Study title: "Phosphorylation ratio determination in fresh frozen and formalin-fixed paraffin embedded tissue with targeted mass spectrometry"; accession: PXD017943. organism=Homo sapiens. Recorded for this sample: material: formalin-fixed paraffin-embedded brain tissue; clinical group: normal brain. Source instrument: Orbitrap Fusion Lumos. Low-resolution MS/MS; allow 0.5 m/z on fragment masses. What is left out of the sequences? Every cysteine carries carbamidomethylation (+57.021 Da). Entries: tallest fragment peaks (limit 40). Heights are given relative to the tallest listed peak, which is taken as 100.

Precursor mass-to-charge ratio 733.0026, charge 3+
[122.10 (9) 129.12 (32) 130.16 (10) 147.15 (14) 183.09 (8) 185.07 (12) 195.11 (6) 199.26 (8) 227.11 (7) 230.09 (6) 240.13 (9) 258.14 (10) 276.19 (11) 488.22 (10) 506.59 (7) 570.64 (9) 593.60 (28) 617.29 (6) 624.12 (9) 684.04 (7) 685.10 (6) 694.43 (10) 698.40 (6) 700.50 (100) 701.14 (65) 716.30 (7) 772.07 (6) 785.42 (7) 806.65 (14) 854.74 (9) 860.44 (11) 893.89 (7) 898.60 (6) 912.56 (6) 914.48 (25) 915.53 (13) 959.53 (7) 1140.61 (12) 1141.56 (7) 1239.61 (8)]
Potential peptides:
* TEAREES[Phospho]EPEVKEDVIEK (confidence 55%)
* T[Phospho]EAREESEPEVKEDVIEK (confidence 45%)
These differ only in where the modification sits.
Species: Homo sapiens
Precursor neutral mass: 2195.986 Da
Assignments for the first candidate:
129.12,y(1)-H2O
147.15,y(1)
195.11,y(3)++
258.14,y(2)-H2O
276.19,y(2)
488.22,y(4)
570.64,b(10)-H3PO4++ or b(14)+++
593.60,y(10)++
698.40,b(6)-H2O
700.50,parent-H3PO4+++
716.30,b(6)
785.42,b(7)-H3PO4
806.65,b(14)-H3PO4++
860.44,y(7)
912.56,b(16)-H3PO4++
914.48,b(8)-H3PO4
915.53,b(8)-H3PO4 iso1
959.53,y(8)
1140.61,b(10)-H3PO4
1141.56,b(10)-H3PO4 iso1
1239.61,b(11)-H3PO4